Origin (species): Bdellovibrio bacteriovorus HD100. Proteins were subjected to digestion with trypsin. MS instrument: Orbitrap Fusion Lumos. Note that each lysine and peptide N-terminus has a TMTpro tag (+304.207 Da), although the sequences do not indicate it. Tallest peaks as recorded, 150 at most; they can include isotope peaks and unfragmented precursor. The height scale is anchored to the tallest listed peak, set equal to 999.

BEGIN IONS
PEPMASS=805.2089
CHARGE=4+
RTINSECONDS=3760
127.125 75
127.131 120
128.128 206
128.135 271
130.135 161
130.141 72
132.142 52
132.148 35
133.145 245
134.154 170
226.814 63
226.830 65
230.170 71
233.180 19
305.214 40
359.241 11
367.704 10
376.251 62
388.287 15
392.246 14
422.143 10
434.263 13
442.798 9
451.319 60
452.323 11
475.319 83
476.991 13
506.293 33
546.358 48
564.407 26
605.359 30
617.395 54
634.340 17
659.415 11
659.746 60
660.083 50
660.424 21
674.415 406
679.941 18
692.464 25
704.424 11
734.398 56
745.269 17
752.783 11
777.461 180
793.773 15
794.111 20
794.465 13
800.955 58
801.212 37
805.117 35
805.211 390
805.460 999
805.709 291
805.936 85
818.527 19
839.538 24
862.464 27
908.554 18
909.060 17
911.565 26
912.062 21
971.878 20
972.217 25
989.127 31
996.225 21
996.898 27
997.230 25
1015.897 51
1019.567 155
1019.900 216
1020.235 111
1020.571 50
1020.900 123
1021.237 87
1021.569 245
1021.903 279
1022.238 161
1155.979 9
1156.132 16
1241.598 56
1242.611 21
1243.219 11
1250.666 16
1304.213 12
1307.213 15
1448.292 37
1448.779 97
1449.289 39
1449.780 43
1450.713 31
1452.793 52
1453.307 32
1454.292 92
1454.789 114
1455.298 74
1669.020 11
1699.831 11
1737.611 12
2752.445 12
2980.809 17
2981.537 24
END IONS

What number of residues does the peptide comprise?
Residues: 17.

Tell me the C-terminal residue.
Lysine (K)

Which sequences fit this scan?
SNVEQTYDGEKSKFQIK (firm, 99%)

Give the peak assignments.
y1 451.319
y2 564.407
y3 692.464
y4 839.538
y6++ 679.941
y9++ 989.127
y9+++ 659.746
y14++ 1307.213
b1 392.246
b2 506.293
b3 605.359
b4 734.398
b5 862.464
b8 1241.598
b13+++ 793.773
precursor-NH3++++ 800.955
precursor++++ 805.211
tag ion 305.214
reporter ion 127.125
reporter ion 127.131
reporter ion 128.128
reporter ion 128.135
reporter ion 130.135
reporter ion 130.141
reporter ion 132.142
reporter ion 132.148
reporter ion 133.145
reporter ion 134.154
y1 13C 452.323
y9+++ 13C 660.083
b13+++ 13C 794.111
precursor-NH3++++ 13C 801.212
precursor++++ 13C 805.460
precursor++++ 13C2 805.709
b8 13C 1242.611

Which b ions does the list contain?
b1, b2, b3, b4, b5, b8 and b13.

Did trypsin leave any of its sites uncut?
2; cleavage was missed after K11 and K13.